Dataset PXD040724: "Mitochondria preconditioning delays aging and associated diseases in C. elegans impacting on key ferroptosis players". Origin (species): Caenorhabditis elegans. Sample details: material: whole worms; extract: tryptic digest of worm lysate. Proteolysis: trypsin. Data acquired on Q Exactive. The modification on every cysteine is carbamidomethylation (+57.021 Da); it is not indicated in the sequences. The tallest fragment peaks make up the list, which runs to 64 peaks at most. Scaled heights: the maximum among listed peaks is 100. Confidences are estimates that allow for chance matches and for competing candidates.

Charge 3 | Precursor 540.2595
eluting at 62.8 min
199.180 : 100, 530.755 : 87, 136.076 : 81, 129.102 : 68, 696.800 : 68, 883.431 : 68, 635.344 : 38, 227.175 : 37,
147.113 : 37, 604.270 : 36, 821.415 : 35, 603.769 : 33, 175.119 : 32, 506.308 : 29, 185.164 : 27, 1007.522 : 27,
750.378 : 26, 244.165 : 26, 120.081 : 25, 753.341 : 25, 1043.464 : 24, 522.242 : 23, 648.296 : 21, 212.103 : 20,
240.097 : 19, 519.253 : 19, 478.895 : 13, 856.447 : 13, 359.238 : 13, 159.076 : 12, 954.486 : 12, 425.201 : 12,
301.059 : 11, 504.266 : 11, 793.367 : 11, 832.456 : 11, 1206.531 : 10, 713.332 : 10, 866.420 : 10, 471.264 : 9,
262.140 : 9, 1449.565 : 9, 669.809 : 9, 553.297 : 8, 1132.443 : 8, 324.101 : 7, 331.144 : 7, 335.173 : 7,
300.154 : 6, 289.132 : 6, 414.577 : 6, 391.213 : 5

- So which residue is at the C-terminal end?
  The residue is lysine (K).

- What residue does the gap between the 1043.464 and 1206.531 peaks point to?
  The observed gap, 163.067, agrees with the residue mass of tyrosine (Y), 163.063.

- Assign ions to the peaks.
  * 199.18 = a_2
* 136.08 = Y immonium
* 129.10 = y_1-18
* 696.80 = y_11^2
* 883.43 = y_7
* 227.18 = b_2
* 147.11 = y_1
* 604.27 = y_9^2 isotope
* 603.77 = y_9^2
* 753.34 = y_12^2
* 1043.46 = y_8
* 522.24 = y_8^2
* 425.20 = y_3
* 1206.53 = y_9
* 713.33 = y_5
* 262.14 = y_2
* 553.30 = y_4
* 324.10 = int. YC
* 331.14 = int. CGL
* 300.15 = int. IGE
* 289.13 = int. CK

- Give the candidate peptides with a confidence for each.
  1) IIGEYCGLCKYDK, 99%

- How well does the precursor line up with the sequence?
  Against the calculated m/z of 540.2583, the error is +2.2 ppm.

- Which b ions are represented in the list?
  b2.